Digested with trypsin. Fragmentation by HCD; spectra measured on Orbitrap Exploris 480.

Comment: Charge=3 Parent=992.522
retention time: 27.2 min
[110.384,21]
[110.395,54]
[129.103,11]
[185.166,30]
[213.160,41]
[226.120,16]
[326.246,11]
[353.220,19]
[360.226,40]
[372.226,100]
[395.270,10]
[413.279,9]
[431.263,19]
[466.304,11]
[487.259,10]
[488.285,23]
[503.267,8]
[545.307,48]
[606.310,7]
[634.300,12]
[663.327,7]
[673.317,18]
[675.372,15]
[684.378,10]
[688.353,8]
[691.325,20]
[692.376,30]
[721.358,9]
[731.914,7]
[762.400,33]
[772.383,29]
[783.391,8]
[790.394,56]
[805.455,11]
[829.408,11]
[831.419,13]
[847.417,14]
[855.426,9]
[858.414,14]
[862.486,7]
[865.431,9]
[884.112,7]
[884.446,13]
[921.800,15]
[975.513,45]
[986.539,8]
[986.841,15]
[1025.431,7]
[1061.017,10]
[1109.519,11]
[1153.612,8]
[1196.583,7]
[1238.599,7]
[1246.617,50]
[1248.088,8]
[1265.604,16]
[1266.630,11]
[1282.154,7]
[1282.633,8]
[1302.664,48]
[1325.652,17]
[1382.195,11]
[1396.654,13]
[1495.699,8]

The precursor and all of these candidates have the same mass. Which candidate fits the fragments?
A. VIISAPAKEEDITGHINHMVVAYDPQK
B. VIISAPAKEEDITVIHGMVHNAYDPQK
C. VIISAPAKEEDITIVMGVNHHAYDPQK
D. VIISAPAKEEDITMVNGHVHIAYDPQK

Best fit: C

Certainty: near certain, 99%
What each peak is: 129.103 = y1-H2O+, 185.166 = a2+, 213.160 = b2+, 226.120 = int. PQ, 326.246 = b3+, 372.226 = y3+, 395.270 = b4-H2O+, 413.279 = b4+, 466.304 = b5-H2O+, 487.259 = y4+, 675.372 = b13-H2O++, 684.378 = b13++, 721.358 = y6+, 731.914 = b14-H2O++, 855.426 = y15++, 858.414 = y7+, 884.112 = y24+++, 884.446 = y24+++ 13C, 921.800 = y25+++, 986.841 = parent-NH3+++, 1109.519 = y9+, 1153.612 = b11+, 1246.617 = y22++, 1265.604 = y11+, 1282.154 = y23++, 1302.664 = b24++, 1325.652 = y24++, 1382.195 = y25++, 1396.654 = y12+, 1495.699 = y13+